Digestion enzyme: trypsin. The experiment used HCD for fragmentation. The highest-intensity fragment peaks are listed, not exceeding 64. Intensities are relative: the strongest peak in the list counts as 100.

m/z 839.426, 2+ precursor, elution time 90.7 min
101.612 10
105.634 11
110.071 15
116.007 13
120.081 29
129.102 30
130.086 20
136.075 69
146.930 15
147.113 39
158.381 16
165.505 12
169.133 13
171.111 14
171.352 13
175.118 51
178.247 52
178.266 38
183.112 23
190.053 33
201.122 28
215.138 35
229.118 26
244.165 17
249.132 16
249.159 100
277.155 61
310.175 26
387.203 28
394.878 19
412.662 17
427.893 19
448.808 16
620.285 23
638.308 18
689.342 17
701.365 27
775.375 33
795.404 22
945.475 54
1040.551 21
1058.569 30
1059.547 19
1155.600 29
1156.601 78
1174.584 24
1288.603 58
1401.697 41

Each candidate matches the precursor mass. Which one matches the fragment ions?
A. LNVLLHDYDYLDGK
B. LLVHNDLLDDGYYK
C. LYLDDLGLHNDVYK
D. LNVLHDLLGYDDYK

C.

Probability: 0.99
Fragment matches: 110.071 (imm H), 129.102 (y1-18), 130.086 (y1-17), 136.075 (imm Y), 147.113 (y1), 171.111 (LG internal), 201.122 (LD-28 internal), 229.118 (LD internal), 249.159 (a2), 277.155 (b2), 310.175 (y2), 620.285 (b5), 638.308 (y5), 701.365 (y12^2+), 775.375 (y6), 945.475 (y8), 1040.551 (b9), 1058.569 (y9), 1155.600 (y10-18), 1288.603 (y11), 1401.697 (y12)